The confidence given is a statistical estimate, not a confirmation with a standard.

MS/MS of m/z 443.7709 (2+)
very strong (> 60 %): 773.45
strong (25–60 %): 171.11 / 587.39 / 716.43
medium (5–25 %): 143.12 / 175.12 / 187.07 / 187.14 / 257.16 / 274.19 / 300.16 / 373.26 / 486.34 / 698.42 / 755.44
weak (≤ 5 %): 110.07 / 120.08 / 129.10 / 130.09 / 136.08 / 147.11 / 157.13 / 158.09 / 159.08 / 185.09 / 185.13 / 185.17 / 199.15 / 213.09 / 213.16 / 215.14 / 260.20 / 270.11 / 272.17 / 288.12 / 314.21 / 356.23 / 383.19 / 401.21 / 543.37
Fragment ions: 175.12 y1, 274.19 y2, 373.26 y3, 486.34 y4, 587.39 y5, 716.43 y6, 773.45 y7, 171.11 b2, 300.16 b3, 401.21 b4, 158.09 y1-NH3, 257.16 y2-NH3, 356.23 y3-NH3, 698.42 y6-H2O, 755.44 y7-H2O, 383.19 b4-H2O, 143.12 a2, 159.08 internal-GE-CO, 185.17 internal-LV-CO, 187.07 internal-GE, 187.14 internal-TL-CO, 199.15 internal-VV, 213.16 internal-LV, 215.14 internal-TL, 270.11 internal-GET-H2O, 288.12 internal-GET, 314.21 internal-TLV
Match: LGETLVVR (prob. 99%)
Mods: none
Chemical formula: C39H71N11O12
Calculated mass: 885.5284 Da
Precursor error: -1.3 ppm
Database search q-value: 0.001
Residues the ladder does not order: none

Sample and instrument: The protein sample was treated with trypsin for digestion. Fragment ions were generated by HCD.